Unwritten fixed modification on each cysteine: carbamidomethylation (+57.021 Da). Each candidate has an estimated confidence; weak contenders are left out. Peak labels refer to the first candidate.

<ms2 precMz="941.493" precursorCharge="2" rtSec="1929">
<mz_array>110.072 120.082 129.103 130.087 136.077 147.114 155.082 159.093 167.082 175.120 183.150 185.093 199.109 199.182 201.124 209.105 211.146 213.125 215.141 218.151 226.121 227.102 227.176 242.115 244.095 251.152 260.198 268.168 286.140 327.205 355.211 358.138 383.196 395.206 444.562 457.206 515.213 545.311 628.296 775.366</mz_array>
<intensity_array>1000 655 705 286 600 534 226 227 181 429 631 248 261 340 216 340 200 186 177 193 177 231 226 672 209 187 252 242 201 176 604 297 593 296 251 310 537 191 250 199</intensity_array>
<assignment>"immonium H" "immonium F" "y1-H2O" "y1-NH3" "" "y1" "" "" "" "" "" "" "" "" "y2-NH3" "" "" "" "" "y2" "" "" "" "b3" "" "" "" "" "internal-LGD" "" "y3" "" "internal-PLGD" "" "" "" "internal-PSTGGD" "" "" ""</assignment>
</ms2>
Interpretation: SGPLGDLPSTGGDIFIHAK (confidence 0.60)
Observed mass: 1880.971 Da

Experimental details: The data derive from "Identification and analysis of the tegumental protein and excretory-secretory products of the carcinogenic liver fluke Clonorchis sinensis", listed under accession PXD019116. Organisms in this study: Rattus norvegicus and Clonorchis sinensis. Proteins in urea lysis buffer were acetone precipitated, reduced, alkylated and trypsin digested, then desalted on Strata X SPE. NanoLC (EASY-nLC 1000, C18) coupled to an LTQ Orbitrap Elite, data-dependent top-20 HCD. Sample conditions: time: adult stage. Digestion: trypsin. Note that the instrument was LTQ Orbitrap Elite.